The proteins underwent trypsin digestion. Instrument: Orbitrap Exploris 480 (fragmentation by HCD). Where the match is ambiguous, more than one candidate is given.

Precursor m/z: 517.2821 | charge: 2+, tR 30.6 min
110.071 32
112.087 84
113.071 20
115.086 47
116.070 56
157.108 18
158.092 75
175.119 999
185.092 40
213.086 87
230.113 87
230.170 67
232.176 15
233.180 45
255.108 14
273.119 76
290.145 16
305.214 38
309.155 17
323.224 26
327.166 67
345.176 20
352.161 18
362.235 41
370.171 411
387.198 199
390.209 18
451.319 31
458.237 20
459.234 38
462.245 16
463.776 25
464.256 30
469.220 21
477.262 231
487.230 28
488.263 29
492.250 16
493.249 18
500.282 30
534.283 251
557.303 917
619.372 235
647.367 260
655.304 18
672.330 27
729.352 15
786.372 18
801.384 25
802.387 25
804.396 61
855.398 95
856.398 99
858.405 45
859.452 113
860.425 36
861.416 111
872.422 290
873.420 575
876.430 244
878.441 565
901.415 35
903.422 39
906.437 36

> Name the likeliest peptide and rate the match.
(+304.21)-GDGIPDR, 99%

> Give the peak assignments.
175.119: y1 | 557.303: y5 | 370.171: y3-NH3 | 647.367: b4 | 534.283: b3 | 619.372: a4 | 477.262: b2 | 387.198: y3 | 859.452: b6 | 213.086: internal PD | 112.087: immonium R-NH3 | 273.119: y2-NH3 | 158.092: y1-NH3 | 362.235: b1 | 185.092: internal PD-CO | 305.214: tag ion | 500.282: y4 | 672.330: y6 | 157.108: y1-H2O | 655.304: y6-NH3 | 290.145: y2

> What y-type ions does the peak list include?
y1, y2, y3, y4, y5 and y6.

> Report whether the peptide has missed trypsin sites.
None.

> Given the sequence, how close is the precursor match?
Theory gives m/z 517.2835; the error is then -2.7 ppm.

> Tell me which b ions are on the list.
b1, b2, b3, b4 and b6.